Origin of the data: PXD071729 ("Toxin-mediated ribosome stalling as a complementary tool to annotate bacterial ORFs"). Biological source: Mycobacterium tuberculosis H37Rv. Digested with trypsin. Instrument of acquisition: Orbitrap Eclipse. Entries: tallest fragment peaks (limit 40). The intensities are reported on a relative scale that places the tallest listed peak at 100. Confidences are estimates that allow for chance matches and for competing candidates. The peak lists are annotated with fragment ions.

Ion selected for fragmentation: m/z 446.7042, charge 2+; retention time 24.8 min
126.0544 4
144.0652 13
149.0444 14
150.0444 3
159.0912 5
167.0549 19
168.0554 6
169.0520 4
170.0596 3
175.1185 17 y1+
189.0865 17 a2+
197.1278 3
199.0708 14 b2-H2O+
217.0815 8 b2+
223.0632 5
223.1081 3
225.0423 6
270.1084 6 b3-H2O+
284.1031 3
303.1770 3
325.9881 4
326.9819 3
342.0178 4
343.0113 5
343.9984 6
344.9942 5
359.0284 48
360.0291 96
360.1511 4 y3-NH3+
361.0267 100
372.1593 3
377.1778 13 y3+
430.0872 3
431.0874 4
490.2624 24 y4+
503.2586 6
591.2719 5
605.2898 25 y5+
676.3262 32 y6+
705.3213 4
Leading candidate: DTADISDR (very high)
Explained intensity: 29%
Bonds covered: 5 of 7
Organism: Mycobacterium tuberculosis
Residues the ladder does not order: D1-T2, S6-D7